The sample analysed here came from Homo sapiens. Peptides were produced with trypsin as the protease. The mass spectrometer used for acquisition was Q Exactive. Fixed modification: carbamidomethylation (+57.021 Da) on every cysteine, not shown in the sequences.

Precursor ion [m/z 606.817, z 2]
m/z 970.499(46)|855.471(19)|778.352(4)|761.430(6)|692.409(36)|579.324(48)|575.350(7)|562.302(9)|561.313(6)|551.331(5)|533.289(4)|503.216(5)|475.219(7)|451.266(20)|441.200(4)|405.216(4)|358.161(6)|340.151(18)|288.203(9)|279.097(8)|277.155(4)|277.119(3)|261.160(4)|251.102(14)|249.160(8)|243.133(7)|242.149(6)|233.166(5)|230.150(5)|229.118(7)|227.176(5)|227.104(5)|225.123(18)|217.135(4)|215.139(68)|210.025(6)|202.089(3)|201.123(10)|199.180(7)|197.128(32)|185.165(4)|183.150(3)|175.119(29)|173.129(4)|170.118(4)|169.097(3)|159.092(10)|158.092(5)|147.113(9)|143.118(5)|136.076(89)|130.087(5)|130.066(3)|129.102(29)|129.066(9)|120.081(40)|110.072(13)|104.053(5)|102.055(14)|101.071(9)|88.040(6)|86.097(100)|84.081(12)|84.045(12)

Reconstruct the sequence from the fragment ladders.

Precursor at m/z 606.817 and 2+, hence neutral mass 1211.619 Da.

y ladder from the C-terminus, baseline water + proton = 19.018:
y1 175.119: +156.101 = R
y2 288.203: +113.084 = L/I
y3 451.266: +163.063 = Y
y4 579.324: +128.058 = Q
y5 692.409: +113.085 = L/I
y6 855.471: +163.062 = Y
y7 970.499: +115.028 = D
The last y ion falls 242.13 short of MH+, which corresponds to tentatively E + L/I, or K + N, order unknown

Reading the b ions from the N-terminus, with a proton (1.007) as the start:
b2 243.133: +242.126 = tentatively E + L/I, or K + N, order unknown
b3 358.161: +115.028 = D

These steps get as far as <242.126>DYLQYLR, leaving the gaps open. Read L as L or I.

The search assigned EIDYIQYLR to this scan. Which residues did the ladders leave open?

Gap 242.126 -> EI (242.127)
The whole peptide comes to 1211.619 Da, against 1211.619 measured.

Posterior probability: 0.99
Peak assignments:
84.045 → imm E-H2O
86.097 → imm L/I
88.040 → imm D
101.071 → imm Q
102.055 → a_1
136.076 → imm Y
158.092 → y_1-NH3
175.119 → y_1
201.123 → int ID-CO
215.139 → a_2
225.123 → b_2-H2O
229.118 → int ID
242.149 → int IQ
243.133 → b_2
249.160 → int YI-CO
251.102 → int DY-CO
277.155 → int YI
279.097 → int DY
288.203 → y_2
340.151 → b_3-H2O
358.161 → b_3
405.216 → int YIQ
451.266 → y_3
503.216 → b_4-H2O
533.289 → y_8-H2O++
561.313 → y_4-H2O
562.302 → y_4-NH3
579.324 → y_4
692.409 → y_5
855.471 → y_6
970.499 → y_7